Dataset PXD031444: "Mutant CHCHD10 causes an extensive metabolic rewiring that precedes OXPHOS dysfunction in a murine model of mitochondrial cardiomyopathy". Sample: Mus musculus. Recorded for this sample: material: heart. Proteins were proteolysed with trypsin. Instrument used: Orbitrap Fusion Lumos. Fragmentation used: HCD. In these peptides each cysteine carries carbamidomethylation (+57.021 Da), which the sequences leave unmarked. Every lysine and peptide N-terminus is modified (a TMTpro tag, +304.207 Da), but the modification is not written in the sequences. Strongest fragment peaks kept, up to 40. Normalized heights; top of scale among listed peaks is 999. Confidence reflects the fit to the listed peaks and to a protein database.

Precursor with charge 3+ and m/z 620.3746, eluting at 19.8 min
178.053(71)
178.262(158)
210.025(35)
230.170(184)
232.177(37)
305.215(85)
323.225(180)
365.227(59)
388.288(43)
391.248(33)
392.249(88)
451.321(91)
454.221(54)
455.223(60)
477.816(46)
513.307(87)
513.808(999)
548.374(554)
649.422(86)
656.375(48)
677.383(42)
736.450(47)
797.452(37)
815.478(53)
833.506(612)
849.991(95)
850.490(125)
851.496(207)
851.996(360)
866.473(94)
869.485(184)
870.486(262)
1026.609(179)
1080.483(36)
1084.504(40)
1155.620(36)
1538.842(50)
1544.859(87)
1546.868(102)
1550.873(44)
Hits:
#1 SKSDPSTPK (99%)
Molecular formula: C63[13C]21H142N14[15N]6O25
Monoisotopic mass: 1858.0982 Da
Mass error: +2.0 ppm
Bond coverage: 6 of 8
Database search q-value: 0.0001
Protein match: Ribosomal L1 domain-containing protein 1 (Rsl1d1, Q8BVY0)
Protein positions: 379-387
Protein's organism: Mus musculus
Residues whose order the peaks leave open: K2-D4
Assignments:
178.053(71) (unknown)
178.262(158) (unknown)
210.025(35) (unknown)
230.170(184) (unknown)
232.177(37) (unknown)
305.215(85) (whole tag)
323.225(180) (unknown)
365.227(59) (unknown)
388.288(43) (unknown)
391.248(33) (unknown)
392.249(88) (b1)
451.321(91) (y1)
454.221(54) (unknown)
455.223(60) (unknown)
477.816(46) (unknown)
513.307(87) (unknown)
513.808(999) (b4++)
548.374(554) (y2)
649.422(86) (y3)
656.375(48) (b7++)
677.383(42) (unknown)
736.450(47) (y4)
797.452(37) (unknown)
815.478(53) (unknown)
833.506(612) (y5)
849.991(95) (unknown)
850.490(125) (unknown)
851.496(207) (unknown)
851.996(360) (unknown)
866.473(94) (unknown)
869.485(184) (unknown)
870.486(262) (unknown)
1026.609(179) (b4)
1080.483(36) (unknown)
1084.504(40) (unknown)
1155.620(36) (unknown)
1538.842(50) (unknown)
1544.859(87) (unknown)
1546.868(102) (unknown)
1550.873(44) (unknown)